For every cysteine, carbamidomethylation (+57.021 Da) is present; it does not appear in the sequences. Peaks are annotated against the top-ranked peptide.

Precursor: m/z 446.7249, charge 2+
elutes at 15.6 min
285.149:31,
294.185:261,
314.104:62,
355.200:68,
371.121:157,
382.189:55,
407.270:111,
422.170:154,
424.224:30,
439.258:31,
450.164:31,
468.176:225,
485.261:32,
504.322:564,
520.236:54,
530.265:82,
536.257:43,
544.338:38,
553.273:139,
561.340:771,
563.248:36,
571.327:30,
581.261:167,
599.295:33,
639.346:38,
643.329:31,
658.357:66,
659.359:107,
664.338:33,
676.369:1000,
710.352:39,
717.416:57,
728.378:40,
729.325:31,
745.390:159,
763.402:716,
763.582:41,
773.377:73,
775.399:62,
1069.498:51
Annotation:
676.369 y6
561.340 y5
763.402 y7
504.322 y4
294.185 y2
468.176 b5-H2O
581.261 b6-H2O
745.390 y7-H2O
371.121 b4-H2O
407.270 y3
658.357 y6-H2O
314.104 b3-H2O
Proposed peptide: ESDGPLFK (99%)
Error: +1.6 ppm | Explained intensity: 74% | Backbone bonds with an ion: 6 of 7 | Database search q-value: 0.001 | From protein: Uncharacterized protein (L914_06751, W2J7H9) | Residues: 45-52 | Species: Phytophthora nicotianae | Neutral mass: 891.435 Da | Order not fixed by the main ion series: F7-K8

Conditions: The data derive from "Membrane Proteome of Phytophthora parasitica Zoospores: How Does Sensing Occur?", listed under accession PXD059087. Sample species: Phytophthora nicotianae. Flagella and cell bodies separated, membrane proteins enriched (Mem-PER kit), SDS-PAGE gel bands trypsin-digested, C18 desalted; nanoElute C18 Aurora column, timsTOF Pro, positive DDA-PASEF, PEAKS label-free quantification. Recorded for this sample: material: zoospore flagella membrane fraction; time: zoospore stage; medium: V8 liquid medium, then 2% water agar for 7 days, zoospores released in water; extract: membrane-enriched (Mem-PER), SDS-PAGE gel band in-gel tryptic digest. Enzymatic digestion was performed using trypsin. Source instrument: timsTOF Pro.